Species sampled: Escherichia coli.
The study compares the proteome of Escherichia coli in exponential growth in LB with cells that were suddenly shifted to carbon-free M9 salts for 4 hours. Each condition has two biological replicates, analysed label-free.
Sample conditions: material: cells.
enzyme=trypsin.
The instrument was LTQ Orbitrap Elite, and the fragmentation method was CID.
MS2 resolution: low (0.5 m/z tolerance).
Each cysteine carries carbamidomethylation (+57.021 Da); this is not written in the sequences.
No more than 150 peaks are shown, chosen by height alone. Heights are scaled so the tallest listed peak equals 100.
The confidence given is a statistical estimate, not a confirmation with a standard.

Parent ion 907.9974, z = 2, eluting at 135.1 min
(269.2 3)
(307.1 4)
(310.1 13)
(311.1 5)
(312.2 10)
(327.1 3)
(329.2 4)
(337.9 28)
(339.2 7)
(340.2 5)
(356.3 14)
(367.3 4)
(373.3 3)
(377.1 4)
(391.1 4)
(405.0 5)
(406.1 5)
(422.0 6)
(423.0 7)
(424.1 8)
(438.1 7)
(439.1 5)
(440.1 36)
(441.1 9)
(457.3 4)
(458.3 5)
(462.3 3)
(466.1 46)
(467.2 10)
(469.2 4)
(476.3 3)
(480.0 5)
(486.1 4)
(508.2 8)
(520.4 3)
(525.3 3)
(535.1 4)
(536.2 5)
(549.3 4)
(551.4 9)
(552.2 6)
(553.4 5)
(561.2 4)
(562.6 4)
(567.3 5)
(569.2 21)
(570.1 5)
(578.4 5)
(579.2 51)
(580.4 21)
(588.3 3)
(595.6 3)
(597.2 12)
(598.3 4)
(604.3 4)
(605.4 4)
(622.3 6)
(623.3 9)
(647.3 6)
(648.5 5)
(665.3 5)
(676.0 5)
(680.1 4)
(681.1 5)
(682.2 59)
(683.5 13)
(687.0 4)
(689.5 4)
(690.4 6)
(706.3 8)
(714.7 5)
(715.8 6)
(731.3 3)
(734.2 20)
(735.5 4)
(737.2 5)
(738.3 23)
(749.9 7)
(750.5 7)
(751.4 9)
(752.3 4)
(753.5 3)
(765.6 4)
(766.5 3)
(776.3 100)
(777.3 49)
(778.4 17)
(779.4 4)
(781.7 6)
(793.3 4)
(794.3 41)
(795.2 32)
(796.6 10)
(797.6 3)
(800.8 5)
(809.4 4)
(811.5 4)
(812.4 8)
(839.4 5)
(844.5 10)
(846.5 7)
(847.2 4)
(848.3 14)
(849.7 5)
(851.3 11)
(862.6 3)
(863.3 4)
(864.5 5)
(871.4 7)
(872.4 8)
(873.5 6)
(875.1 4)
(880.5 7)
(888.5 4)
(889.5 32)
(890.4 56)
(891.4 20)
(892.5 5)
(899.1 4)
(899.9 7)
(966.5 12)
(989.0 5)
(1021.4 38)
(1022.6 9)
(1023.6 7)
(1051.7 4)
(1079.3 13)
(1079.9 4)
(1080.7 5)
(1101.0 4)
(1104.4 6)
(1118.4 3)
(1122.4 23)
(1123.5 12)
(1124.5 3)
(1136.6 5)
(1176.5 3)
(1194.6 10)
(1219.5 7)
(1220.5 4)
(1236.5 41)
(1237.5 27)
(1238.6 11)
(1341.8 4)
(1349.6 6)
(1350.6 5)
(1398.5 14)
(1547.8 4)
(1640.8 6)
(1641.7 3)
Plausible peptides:
  [Gln->pyro-Glu]-QLIQLNTLPELEQHR, near certain
Calculated monoisotopic mass: 1813.9686 Da; Precursor mass error: +6.4 ppm; Bonds covered: 10 of 14; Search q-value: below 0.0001; Species: Escherichia coli; Precursor neutral mass: 1813.980 Da; Residues the ladder does not order: Q1-I3, L8-E10
Assignments:
mz,ion
310.1,a3
312.2,y2
337.9,b3
423.0,y3-NH3
438.1,a4
440.1,y3
441.1,y3 isotope
466.1,b4
467.2,b4 isotope
561.2,b5-H2O
569.2,y4
570.1,y4 isotope
579.2,b5
580.4,b5 isotope
682.2,y5
776.3,b7-H2O
777.3,b7-H2O isotope
794.3,b7
889.5,b8-H2O
890.4,b8-NH3
891.4,b8-NH3 isotope
1021.4,y8
1022.6,y8 isotope
1104.4,y9-H2O
1122.4,y9
1123.5,y9 isotope
1219.5,y10-NH3
1220.5,y10-NH3 isotope
1236.5,y10
1237.5,y10 isotope
1349.6,y11
1350.6,y11 isotope
1640.8,b14
1641.7,b14 isotope